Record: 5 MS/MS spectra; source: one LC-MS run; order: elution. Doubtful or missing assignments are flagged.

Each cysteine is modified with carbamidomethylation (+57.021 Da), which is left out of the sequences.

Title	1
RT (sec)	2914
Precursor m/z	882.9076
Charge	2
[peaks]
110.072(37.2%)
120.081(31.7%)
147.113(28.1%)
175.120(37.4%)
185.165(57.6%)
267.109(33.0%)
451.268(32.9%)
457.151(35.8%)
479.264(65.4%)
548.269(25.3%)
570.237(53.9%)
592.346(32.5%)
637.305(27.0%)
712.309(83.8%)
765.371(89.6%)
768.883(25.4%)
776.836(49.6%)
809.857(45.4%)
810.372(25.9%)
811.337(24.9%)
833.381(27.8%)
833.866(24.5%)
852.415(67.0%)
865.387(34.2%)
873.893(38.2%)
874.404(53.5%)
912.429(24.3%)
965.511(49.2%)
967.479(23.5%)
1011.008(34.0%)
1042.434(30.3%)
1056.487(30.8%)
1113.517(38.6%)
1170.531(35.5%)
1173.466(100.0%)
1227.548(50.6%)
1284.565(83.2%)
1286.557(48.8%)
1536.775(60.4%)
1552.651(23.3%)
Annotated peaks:
147.113 y1 +K
548.269 y5
1042.434 y9
1173.466 y10 +M
1286.557 y11 +I
712.309 y12++ +H
1552.651 y13 +E
776.836 y13++
833.381 y14++ +I
479.264 b4
592.346 b5 +I
852.415 b7 +ME
809.857 b14++
185.165 a2
451.268 a4
873.893 precursor-H2O++
874.404 precursor-NH3++
267.109 int(EH)
110.072 immonium H
Proposed peptide: VIEHIMEDLDTNADK with a sodium ion in place of a proton (+21.982 Da) (unlocalised)
Estimated probability: 90%
Taxon: Homo sapiens

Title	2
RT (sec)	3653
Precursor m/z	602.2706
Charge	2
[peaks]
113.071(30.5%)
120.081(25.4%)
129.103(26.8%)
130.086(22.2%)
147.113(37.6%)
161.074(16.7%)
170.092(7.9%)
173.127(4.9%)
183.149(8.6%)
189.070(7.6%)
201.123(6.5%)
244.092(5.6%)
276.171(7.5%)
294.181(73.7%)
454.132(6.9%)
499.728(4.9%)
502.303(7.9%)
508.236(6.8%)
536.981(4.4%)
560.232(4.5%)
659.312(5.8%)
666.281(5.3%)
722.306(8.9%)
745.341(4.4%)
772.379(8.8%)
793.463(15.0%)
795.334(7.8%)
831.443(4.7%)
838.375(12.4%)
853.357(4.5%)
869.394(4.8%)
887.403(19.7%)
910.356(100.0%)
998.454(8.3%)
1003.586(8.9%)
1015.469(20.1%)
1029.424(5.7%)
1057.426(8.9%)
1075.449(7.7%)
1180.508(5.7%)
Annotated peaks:
147.113 y1 +K
294.181 y2 +F
560.232 y4 +E[Cation:Na]D
772.379 y6 +LV
887.403 y7 +D
1015.469 y8 +Q
508.236 y8++
189.070 b2 +GM
795.334 b7
910.356 b8 +D
1057.426 b9 +F
129.103 y1-H2O
130.086 y1-NH3
276.171 y2-H2O
869.394 y7-H2O
998.454 y8-NH3
499.728 y8-NH3++
161.074 a2
1029.424 a9
244.092 int(QD)
120.081 immonium F
Proposed peptide: GMQDLVEDFK with a sodium ion in place of a proton (+21.982 Da); the site is not settled
Estimated probability: 90%
Taxon: Homo sapiens

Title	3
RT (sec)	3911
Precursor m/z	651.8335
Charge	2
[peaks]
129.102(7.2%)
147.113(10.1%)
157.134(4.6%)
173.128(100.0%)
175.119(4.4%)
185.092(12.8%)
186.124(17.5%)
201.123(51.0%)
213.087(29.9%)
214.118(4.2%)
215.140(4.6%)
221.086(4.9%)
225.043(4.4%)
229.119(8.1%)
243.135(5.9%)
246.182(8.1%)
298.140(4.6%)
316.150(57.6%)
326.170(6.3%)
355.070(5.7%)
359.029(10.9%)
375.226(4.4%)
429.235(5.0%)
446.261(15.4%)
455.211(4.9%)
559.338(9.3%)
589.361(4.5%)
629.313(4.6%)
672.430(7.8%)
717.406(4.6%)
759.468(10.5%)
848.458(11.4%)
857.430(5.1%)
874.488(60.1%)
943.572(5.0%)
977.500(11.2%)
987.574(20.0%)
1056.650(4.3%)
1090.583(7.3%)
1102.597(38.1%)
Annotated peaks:
147.113 y1 +K
589.361 y5
717.406 y6 +Q
848.458 y7 +M
977.500 y8 +E
1090.583 y9 +L
213.087 b2 +[Delta:H(2)C(2)]-AD
326.170 b3 +L
455.211 b4 +E
129.102 y1-H2O
185.092 a2
Proposed peptide: [Delta:H(2)C(2)]-ADLEMQIESLK
Estimated probability: 80%
Alternatives: something else (prob. 20%)

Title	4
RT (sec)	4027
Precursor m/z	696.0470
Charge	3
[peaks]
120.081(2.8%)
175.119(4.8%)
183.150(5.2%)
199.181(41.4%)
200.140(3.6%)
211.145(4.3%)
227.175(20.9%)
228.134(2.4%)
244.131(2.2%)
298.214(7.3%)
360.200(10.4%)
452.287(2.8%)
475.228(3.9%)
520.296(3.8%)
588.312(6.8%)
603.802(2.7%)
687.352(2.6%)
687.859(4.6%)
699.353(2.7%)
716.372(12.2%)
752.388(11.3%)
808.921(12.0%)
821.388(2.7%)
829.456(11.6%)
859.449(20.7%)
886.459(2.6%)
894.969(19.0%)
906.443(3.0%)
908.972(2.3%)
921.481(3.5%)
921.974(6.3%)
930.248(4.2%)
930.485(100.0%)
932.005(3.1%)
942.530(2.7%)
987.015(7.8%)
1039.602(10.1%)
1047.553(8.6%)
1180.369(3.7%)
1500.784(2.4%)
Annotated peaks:
175.119 y1 +R
360.200 y3 +NA
475.228 y4 +D
588.312 y5 +I
716.372 y6 +Q
829.456 y7 +L
1039.602 y9 +PI
520.296 y9++
752.388 y13++
808.921 y14++ +I
859.449 y15++ +T
894.969 y16++ +A
930.485 y17++ +A
227.175 b2 +II
298.214 b3 +A
1047.553 b10
886.459 y16-NH3++
921.481 y17-H2O++
921.974 y17-NH3++
452.287 b5-H2O
199.181 a2
183.150 int(PI-CO)
211.145 int(PI)
244.131 int(AAT)
Proposed peptide: IIAATIENAQPILQIDNAR + a sodium ion in place of a proton (+21.982 Da) (site open)
Estimated probability: 90%
Taxon: Homo sapiens

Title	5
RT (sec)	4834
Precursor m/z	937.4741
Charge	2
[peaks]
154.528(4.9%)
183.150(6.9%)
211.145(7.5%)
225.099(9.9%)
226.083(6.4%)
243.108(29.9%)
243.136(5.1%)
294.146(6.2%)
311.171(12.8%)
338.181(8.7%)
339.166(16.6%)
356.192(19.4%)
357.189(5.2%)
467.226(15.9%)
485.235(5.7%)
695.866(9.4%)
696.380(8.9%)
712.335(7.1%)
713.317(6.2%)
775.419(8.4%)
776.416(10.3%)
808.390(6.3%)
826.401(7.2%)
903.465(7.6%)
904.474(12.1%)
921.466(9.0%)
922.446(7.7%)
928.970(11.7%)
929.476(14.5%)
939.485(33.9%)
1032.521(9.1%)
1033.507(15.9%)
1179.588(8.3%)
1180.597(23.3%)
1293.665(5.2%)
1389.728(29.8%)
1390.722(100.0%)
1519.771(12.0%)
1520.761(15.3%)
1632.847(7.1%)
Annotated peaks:
775.419 y6
903.465 y7 +Q
1032.521 y8 +E
1179.588 y9 +F
1389.728 y11 +PL
243.108 b2 +QN
356.192 b3 +L
485.235 b4 +E
225.099 b2-H2O
226.083 b2-NH3
338.181 b3-H2O
339.166 b3-NH3
467.226 b4-H2O
928.970 precursor-NH3++
929.476 precursor-NH3++ M+1
Proposed peptide: QNLEPLFEQYIN[Ammonia-loss]NLR
Estimated probability: 35%
Alternatives: QNLEPLFEQYINN[Ammonia-loss]LR (prob. 35%); something else (prob. 30%)
Same sequence; the site is what is uncertain.

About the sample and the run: Sample: Homo sapiens. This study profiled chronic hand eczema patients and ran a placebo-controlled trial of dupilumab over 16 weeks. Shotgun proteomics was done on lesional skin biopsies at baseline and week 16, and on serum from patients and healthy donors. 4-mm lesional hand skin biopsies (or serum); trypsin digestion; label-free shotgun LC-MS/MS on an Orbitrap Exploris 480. Sample details: material: skin. The digesting enzyme was trypsin. Spectra were recorded on Orbitrap Exploris 480 using HCD fragmentation.